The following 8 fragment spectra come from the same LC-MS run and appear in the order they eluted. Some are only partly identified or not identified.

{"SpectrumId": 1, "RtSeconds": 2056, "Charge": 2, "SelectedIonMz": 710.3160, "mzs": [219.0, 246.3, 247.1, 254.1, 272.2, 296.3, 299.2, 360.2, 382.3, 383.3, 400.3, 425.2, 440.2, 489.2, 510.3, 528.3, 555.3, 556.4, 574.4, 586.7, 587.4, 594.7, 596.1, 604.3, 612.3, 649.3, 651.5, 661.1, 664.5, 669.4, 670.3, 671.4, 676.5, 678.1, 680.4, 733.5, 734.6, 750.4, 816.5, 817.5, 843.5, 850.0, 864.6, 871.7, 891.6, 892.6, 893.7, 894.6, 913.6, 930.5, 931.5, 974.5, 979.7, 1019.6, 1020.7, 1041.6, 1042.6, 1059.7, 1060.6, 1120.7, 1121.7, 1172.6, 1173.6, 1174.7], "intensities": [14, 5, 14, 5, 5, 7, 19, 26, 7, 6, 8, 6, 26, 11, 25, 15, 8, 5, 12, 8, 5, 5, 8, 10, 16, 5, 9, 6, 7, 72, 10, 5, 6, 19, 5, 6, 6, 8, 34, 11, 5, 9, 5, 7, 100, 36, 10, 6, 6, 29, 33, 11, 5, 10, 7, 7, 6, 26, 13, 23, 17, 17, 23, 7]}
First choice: M(ox)VLEN(deam)FGGDGHAR
Conf.: 0.80
Not ruled out: M(ox)VLENFGGDGHAR via the M+1 peak, 0.15
Deamidation and a 13C precursor both add about 1 Da.
Peaks accounted for, taking the likeliest candidate: 246.3 y2 | 247.1 b2 | 360.2 b3 | 440.2 y4 | 489.2 b4 | 555.3 y5 | 604.3 b5 | 612.3 y6 | 669.4 y7 | 670.3 y7 13C | 733.5 b6-H2O | 816.5 y8 | 817.5 y8 13C | 931.5 y9 | 1173.6 y11

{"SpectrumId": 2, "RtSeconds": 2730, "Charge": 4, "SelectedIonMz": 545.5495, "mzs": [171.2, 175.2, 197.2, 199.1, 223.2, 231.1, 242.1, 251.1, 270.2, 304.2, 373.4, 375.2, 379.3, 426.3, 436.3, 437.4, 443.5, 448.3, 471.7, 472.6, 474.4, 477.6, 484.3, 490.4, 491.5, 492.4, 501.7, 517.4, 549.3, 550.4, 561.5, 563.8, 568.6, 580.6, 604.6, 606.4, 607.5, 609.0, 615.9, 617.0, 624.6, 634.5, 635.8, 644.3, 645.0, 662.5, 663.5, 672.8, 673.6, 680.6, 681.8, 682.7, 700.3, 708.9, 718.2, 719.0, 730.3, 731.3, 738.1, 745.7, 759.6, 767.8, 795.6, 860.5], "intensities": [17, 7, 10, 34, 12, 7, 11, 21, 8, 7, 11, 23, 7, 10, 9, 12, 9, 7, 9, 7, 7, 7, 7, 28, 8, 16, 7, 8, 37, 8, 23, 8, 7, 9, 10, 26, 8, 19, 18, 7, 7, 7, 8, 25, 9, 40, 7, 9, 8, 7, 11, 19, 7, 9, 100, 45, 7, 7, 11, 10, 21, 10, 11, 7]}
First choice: HLAGLGLTEAIDKNK(cam)ADLSR
Conf.: 0.55
Not ruled out: HLAGLGLTEAIDK(cam)NKADLSR, 0.10
The doubt is over which residue is modified.
Peaks accounted for, taking the likeliest candidate: 175.2 y1 | 223.2 a2 | 251.1 b2 | 304.2 b3-H2O | 375.2 y3 | 379.3 b4 | 474.4 b5-H2O | 490.4 y4 | 491.5 y4 13C | 492.4 b5 | 549.3 b6 | 550.4 b6 13C | 561.5 y5 | 609.0 y10^2 | 662.5 b7 | 663.5 b7 13C | 681.8 y19^3 | 759.6 y13^2 | 860.5 y7

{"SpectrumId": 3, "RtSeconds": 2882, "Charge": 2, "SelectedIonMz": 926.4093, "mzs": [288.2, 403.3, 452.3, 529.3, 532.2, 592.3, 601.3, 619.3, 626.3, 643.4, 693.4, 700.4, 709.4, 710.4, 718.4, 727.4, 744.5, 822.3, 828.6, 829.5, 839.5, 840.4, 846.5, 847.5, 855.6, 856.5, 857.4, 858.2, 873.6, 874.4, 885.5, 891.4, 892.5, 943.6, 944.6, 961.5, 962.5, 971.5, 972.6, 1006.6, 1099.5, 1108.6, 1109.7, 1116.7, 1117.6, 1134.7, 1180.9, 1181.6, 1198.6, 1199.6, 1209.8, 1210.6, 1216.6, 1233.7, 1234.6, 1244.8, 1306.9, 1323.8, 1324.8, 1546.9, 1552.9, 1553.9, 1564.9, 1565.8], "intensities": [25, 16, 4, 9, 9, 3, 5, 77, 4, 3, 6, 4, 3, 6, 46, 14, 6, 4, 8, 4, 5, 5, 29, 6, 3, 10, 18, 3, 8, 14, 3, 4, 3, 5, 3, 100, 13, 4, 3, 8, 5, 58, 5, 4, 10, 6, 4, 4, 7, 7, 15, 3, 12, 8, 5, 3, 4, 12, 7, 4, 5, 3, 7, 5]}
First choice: ANNNDNTFN(deam)QVSEDLR
Conf.: 0.95
Not ruled out: none
Peaks accounted for: 288.2 y2 | 403.3 y3 | 529.3 b5 | 532.2 y4 | 601.3 y5-H2O | 619.3 y5 | 626.3 b6-NH3 | 643.4 b6 | 700.4 y6-H2O | 718.4 y6 | 727.4 b7-NH3 | 744.5 b7 | 828.6 y7-H2O | 846.5 y7 | 847.5 y7 13C | 873.6 b8-H2O | 874.4 b8-NH3 | 891.4 b8 | 892.5 b8 13C | 943.6 y8-H2O | 961.5 y8 | 962.5 y8 13C | 1006.6 b9 | 1108.6 y9 | 1109.7 y9 13C | 1116.7 b10-H2O | 1117.6 b10-NH3 | 1209.8 y10 | 1216.6 b11-NH3 | 1233.7 b11 | 1234.6 b11 13C | 1323.8 y11 | 1324.8 y11 13C | 1552.9 y13 | 1553.9 y13 13C | 1564.9 b14 | 1565.8 b14 13C

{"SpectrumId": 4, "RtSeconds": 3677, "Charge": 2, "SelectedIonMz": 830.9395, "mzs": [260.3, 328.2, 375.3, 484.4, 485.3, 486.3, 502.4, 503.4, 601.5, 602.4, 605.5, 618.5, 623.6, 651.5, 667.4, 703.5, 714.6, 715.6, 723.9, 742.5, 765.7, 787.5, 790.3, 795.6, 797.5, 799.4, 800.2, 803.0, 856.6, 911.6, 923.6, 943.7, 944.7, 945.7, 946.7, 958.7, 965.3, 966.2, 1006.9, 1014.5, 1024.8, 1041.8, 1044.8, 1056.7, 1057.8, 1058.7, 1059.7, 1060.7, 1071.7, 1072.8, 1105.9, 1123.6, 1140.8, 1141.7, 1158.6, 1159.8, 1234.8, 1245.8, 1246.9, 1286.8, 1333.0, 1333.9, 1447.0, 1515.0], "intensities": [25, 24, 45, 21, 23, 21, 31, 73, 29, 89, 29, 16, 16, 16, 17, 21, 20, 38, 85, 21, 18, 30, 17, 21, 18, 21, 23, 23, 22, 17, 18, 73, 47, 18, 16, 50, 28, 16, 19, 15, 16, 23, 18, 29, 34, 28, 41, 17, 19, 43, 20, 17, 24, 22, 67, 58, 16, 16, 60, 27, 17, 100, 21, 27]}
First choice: TIISSSNENLVQN(deam)LK
Conf.: 0.95
Not ruled out: none
From protein: Uncharacterized protein (LOC114117619, A0AC11D390)
Peaks accounted for: 260.3 y2 | 328.2 b3 | 375.3 y3 | 484.4 b5-H2O | 502.4 b5 | 503.4 y4 | 602.4 y5 | 667.4 y12^2 | 703.5 b7 | 715.6 y6 | 723.9 y13^2 | 958.7 y8 | 1041.8 b10-H2O | 1059.7 b10 | 1060.7 b10 13C | 1072.8 y9 | 1140.8 b11-H2O | 1141.7 b11-H2O 13C | 1158.6 b11 | 1246.9 y11 | 1286.8 b12 | 1333.9 y12 | 1447.0 y13 | 1515.0 b14

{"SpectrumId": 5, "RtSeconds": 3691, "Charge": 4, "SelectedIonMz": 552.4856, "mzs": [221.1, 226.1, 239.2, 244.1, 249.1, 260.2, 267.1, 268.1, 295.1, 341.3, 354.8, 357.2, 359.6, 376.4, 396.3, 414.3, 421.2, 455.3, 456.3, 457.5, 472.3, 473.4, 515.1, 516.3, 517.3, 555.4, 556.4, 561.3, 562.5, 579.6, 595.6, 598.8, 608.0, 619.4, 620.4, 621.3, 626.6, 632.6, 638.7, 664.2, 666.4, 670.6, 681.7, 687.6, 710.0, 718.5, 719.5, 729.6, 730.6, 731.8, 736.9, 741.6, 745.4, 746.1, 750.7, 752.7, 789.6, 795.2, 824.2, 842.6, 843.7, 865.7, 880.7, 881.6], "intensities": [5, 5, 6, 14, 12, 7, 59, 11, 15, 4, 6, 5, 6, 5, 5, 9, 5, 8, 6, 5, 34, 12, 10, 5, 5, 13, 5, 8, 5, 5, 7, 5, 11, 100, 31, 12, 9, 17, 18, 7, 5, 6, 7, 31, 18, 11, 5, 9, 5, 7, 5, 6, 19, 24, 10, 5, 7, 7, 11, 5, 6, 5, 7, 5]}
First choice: FFEHFGDLSNADAVM(ox)NNPK with a calcium ion in place of two protons (+37.947 Da); the site is not settled
Conf.: 0.90
Not ruled out: none
Peaks accounted for: 244.1 y2 | 267.1 a2 | 295.1 b2 | 396.3 a3 | 472.3 y4 | 473.4 y4 13C | 555.4 y10-H2O^2 | 561.3 b4 | 608.0 y11^2 | 619.4 y5 | 620.4 y5 13C | 638.7 y17^3 | 687.6 y18^3 | 710.0 b12^2 | 718.5 y6 | 719.5 y6 13C | 745.4 b13^2 | 750.7 y14^2 | 824.2 y15^2

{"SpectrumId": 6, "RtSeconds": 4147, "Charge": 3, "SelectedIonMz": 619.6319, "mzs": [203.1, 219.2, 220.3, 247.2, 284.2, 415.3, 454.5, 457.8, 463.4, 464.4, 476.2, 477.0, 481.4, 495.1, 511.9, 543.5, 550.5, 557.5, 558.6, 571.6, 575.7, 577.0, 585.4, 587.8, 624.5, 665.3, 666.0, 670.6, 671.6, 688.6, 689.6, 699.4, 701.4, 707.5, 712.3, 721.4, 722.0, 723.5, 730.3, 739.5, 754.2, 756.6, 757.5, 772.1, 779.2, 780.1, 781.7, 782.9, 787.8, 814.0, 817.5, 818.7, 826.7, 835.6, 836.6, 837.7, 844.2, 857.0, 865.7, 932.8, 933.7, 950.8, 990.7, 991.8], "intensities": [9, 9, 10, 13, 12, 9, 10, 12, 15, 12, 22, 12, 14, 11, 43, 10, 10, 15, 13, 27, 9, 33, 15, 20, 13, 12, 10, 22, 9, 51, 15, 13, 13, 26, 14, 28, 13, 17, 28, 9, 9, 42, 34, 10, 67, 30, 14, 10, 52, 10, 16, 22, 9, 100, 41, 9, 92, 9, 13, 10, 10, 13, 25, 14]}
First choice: GLIDEVNQDFTGRINK + a calcium ion in place of two protons (+37.947 Da) (site open)
Conf.: 0.90
Not ruled out: none
Peaks accounted for: 284.2 b3 | 454.5 b8^2 | 476.2 y8^2 | 511.9 b9^2 | 585.4 b10^2 | 665.3 b6 | 688.6 y6 | 689.6 y6 13C | 730.3 y12^2 | 787.8 y13^2 | 817.5 y7-H2O | 835.6 y7 | 836.6 y7 13C | 844.2 y14^2

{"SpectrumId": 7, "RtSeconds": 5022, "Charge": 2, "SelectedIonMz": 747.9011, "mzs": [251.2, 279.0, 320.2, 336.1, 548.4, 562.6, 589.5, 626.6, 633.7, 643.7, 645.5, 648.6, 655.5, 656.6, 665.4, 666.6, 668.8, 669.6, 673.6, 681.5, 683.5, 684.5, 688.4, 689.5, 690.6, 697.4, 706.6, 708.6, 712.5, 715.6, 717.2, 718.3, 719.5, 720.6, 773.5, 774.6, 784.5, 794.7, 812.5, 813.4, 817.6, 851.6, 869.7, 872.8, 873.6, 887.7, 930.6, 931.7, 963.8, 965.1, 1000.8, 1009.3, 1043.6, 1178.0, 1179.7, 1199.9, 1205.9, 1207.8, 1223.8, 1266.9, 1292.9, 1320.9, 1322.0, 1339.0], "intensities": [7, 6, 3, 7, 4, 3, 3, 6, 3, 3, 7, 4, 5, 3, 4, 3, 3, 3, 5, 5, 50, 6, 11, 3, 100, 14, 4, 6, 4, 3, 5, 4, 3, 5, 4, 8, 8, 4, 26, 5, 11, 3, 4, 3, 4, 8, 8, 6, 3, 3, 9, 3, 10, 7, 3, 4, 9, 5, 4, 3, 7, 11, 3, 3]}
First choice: DYGVLLEGPGLALR with a sodium ion in place of a proton (+21.982 Da) (unlocalised)
Conf.: 0.90
Not ruled out: none
Peaks accounted for: 251.2 a2 | 336.1 b3 | 548.4 b5 | 626.6 y6 | 683.5 y7 | 684.5 y7 13C | 690.6 y13^2 | 784.5 a7 | 812.5 b7 | 813.4 b7 13C | 817.6 y8-NH3 | 851.6 b8-H2O | 930.6 y9-NH3 | 1043.6 y10-NH3 | 1207.8 b12 | 1320.9 b13 | 1322.0 b13 13C

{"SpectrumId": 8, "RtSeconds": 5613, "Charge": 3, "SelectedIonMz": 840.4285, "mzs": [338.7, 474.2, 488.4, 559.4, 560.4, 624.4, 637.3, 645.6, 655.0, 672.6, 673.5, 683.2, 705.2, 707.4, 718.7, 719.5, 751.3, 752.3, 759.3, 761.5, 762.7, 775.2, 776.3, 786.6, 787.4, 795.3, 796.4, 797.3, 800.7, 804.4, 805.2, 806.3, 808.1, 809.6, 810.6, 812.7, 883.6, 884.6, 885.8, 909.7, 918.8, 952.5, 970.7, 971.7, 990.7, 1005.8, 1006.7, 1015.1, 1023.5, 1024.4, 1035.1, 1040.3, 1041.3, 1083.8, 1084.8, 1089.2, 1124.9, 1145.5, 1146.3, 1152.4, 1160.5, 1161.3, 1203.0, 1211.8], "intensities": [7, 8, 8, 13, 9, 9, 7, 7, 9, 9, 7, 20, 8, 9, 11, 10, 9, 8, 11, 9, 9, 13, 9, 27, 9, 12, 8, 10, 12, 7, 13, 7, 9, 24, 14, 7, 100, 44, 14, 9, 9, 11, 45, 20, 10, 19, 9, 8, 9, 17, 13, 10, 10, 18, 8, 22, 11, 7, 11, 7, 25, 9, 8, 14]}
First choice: VTASDPLEALGSEGALSPGGLASLLR + a potassium ion in place of a proton (+37.956 Da) (site open)
Conf.: 0.90
Not ruled out: none
Peaks accounted for: 488.4 y4 | 559.4 y5 | 655.0 b13^2 | 672.6 y6 | 786.6 y8 | 883.6 y9 | 918.8 y19^2 | 970.7 y10 | 971.7 y10 13C | 1083.8 y11 | 1084.8 y11 13C | 1124.9 y23^2 | 1160.5 y24^2 | 1211.8 y13

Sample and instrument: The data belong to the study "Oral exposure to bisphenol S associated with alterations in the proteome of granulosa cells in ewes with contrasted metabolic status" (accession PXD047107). Derived from Ovis aries. Sample details: strain: Ile-de-France; material: granulosa cells from preovulatory follicles; fraction: gel band 3. The digest was prepared with trypsin. The mass spectrometer used for acquisition was LTQ Orbitrap Velos. Fragment masses are of low resolution, good to about 0.5 m/z.